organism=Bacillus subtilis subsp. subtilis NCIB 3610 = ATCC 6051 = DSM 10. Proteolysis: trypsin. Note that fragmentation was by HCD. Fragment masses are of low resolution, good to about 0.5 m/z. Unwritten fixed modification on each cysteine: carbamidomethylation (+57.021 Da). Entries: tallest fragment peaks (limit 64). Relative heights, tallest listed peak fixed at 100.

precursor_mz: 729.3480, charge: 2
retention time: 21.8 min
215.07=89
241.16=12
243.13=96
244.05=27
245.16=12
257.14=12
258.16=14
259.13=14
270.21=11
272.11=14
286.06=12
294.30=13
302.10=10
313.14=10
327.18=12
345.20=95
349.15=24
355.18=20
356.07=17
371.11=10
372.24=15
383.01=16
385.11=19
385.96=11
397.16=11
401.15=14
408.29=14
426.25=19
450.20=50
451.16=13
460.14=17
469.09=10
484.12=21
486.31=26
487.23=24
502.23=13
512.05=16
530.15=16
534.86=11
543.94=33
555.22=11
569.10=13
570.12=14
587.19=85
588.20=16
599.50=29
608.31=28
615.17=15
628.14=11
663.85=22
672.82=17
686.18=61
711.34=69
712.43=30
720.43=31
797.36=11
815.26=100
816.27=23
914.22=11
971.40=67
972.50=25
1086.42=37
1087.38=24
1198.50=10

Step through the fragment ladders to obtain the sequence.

With m/z 729.3480 and charge 2+, the precursor has a neutral mass of 1456.681 Da.

Series: y; read from: C-terminus; start: water plus a proton (19.018):
y 349.15: +330.13 = an unread stretch
y 450.20: +101.05 = T
y 587.19: +136.99 = H
y 686.18: +98.99 = V
y 815.26: +129.08 = E
y 914.22: +98.96 = V
y 971.40: +57.18 = G
y 1086.42: +115.02 = D
Intact peptide (MH+) less the final y ion: 371.27 = an unread stretch

b ladder as read from the N-terminus, with a proton (1.007) as the base:
b2 243.13: +242.12 = perhaps E + L/I, or K/Q + N (order unknown)
b3 372.24: +129.11 = E

Result: [242.12]EDGVEVHT[330.13], incomplete where a mass is shown.

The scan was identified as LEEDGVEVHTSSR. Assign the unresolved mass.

LE weighs 242.127, for the gap of 242.12.
SSR weighs 330.165, for the gap of 330.13.
The peptide's calculated mass is 1456.679 Da.

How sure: 0.99
Fragment matches: y3+ at 349.15 | y4+ at 450.20 | y5+ at 587.19 | y6+ at 686.18 | y7+ at 815.26 | y7++ at 408.29 | y8+ at 914.22 | y9+ at 971.40 | y9++ at 486.31 | y10+ at 1086.42 | y11++ at 608.31 | y12++ at 672.82 | b2+ at 243.13 | b3+ at 372.24 | y5-H2O+ at 569.10 | y5-NH3+ at 570.12 | b4-H2O+ at 469.09 | a2+ at 215.07 | b5+ or y10++ at 543.94 | p-H2O++ at 720.43 | y4+ M+1 at 451.16 | y5+ M+1 at 588.20 | y7+ M+1 at 816.27 | y9+ M+1 at 972.50 | y10+ M+1 at 1087.38